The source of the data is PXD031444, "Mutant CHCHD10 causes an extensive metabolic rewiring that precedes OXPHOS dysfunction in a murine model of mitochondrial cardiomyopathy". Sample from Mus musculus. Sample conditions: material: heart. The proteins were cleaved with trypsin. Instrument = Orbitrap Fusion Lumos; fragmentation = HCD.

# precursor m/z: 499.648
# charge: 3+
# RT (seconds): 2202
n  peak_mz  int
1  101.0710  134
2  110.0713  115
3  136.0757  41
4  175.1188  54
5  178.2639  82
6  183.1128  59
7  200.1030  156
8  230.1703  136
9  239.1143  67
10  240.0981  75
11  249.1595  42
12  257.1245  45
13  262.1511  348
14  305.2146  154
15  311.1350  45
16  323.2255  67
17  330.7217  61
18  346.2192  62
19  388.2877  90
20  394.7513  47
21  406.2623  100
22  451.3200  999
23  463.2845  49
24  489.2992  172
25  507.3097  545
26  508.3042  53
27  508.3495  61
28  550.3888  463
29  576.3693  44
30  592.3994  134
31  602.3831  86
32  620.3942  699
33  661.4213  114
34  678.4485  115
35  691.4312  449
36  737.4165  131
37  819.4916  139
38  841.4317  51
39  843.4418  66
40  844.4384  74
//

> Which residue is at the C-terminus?
K, lysine.

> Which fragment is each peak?
Q immonium	101.07
internal-AQ	200.10
internal-QQ	257.12
cleaved tag	305.21
b1	406.26
y1	451.32
b2-H2O	489.30
b2	507.31
y2	550.39
a3	592.40
b3-H2O	602.38
b3	620.39
y3-NH3	661.42
y3	678.45
b4	691.43
b5	819.49

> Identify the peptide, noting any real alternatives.
1) [TMTpro]-TTIAQQVK[TMTpro]	99%

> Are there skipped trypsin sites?
Zero missed sites.